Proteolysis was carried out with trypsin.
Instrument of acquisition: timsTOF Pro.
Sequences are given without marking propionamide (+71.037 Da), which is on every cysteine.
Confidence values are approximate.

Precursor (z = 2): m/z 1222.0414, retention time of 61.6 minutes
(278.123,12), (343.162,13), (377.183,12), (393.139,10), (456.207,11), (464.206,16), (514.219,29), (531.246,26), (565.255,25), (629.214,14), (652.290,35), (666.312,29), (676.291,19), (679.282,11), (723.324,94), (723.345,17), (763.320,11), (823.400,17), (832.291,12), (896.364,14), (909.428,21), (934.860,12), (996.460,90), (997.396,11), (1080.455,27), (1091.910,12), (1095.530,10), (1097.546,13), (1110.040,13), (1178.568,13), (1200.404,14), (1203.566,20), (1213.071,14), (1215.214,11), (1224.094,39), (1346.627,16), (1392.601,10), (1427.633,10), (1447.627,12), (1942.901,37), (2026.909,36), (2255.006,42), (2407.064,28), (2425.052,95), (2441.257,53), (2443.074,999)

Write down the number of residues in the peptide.
The peptide is 23 residues long.

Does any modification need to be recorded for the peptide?
Modifications to report: none.

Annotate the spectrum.
377.183 y3 +SDR | 464.206 y4 +S | 565.255 y5 +T | 652.290 y6 +S | 723.324 y7 +A | 909.428 y9 +SV | 996.460 y10 +S | 1095.530 y11 +V | 2026.909 y19 | 2255.006 y21 +LD | 531.246 b5 | 896.364 b8 +YSD | 997.396 b9 +T | 1447.627 b13 | 514.219 b5-NH3 | 676.291 b6-H2O | 763.320 b7-H2O | 1080.455 b10-H2O | 2443.074 precursor | 343.162 internal LDN | 393.139 internal DNY

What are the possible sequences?
TSLDNYSDTTSYVSSVASTSSDR, very strong

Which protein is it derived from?
Guanine nucleotide exchange protein SMCR8 (SMCR8, Q8TEV9), residues 666 to 688.

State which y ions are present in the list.
y3, y4, y5, y6, y7, y9, y10, y11, y19 and y21.

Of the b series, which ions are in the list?
b5, b8, b9 and b13.